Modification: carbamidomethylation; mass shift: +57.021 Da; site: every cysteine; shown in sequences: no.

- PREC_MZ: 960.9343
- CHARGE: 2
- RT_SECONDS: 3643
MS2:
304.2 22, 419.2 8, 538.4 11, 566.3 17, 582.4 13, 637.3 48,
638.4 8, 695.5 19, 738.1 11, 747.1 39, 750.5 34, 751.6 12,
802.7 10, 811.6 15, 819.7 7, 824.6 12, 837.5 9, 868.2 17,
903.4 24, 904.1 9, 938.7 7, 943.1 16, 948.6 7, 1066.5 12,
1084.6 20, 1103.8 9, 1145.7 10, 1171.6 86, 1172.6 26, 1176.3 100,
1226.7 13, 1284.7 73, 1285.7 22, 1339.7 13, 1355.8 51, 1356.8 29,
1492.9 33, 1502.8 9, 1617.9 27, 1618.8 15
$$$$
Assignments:
304.2 y2
419.2 y3
538.4 a5
566.3 b5
582.4 y4
637.3 b6
638.4 b6 iso1
695.5 y5
738.1 y12-H2O++
747.1 y12++
750.5 b7
751.6 b7 iso1
802.7 y13-H2O++
811.6 y13++
819.7 b8-H2O
824.6 y6
837.5 b8
868.2 y14++
903.4 y15++
948.6 b9-H2O
1066.5 y8-H2O
1084.6 y8
1171.6 y9
1172.6 y9 iso1
1226.7 b11
1284.7 y10
1285.7 y10 iso1
1339.7 b12
1355.8 y11
1356.8 y11 iso1
1492.9 y12
1502.8 b13
1617.9 b14
1618.8 b14 iso1
First choice: DAIEHALSEMELYDER
Certainty: 0.99
Other possibilities: none
Mods: none
Calculated mass: 1919.8571 Da
Share of listed intensity explained: 84%
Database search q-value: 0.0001
Protein match: RNA helicase (Tb04.2H8.840, Q583X9)
Protein positions: 414-429
Organism: Trypanosoma brucei
Stretches of unproven order: E9-M10, E15-R16

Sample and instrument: Derived from Trypanosoma brucei brucei TREU927. Recorded for this sample: strain: TREU927; material: affinity-purified mitoribosomal small subunit assembly intermediate. Proteins were proteolysed with trypsin. These spectra were measured on LTQ Orbitrap Elite. Expect fragment mass errors of up to 0.5 m/z.